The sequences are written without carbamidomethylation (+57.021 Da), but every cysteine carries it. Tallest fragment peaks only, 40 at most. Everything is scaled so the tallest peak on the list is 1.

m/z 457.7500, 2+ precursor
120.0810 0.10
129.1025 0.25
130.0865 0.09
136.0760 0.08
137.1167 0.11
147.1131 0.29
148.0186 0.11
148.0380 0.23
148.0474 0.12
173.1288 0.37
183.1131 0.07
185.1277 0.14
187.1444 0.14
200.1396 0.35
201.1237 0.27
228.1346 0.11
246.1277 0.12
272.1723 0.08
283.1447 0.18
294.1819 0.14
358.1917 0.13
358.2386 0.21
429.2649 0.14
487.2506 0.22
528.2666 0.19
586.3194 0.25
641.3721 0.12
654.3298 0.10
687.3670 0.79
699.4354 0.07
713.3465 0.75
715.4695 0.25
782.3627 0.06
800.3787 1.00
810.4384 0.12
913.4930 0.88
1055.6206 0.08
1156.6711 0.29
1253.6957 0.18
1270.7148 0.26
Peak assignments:
185.1277,y1 +R[Label:13C(6)15N(4)]
487.2506,y4 +SNT
586.3194,y5 +V
687.3670,y6 +T
228.1346,b2 +NL
713.3465,b7-NH3
200.1396,a2
Matches:
1) NLTVSNTR[Label:13C(6)15N(4)] - 0.99
Precursor mass error: -0.2 ppm
Bonds covered: 4 of 7
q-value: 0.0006
Protein match: Ubiquitin conjugation factor E4 A (UBE4A, Q14139)
Residues: 204-211
Order taken from the database: N1-L2, S5-T7

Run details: This one is from Homo sapiens. Experimental condition: strain: Jurkat T cells with heavy-labelled Raji B cells; material: PD-1-OST affinity-purified complexes from cell lysate; extract: Strep-Tactin affinity purification. Proteolysis was carried out with trypsin. Source instrument: Orbitrap Fusion Lumos. These are deconvoluted peaks, so an ion of higher charge, the precursor included, can appear at its 1+ m/z.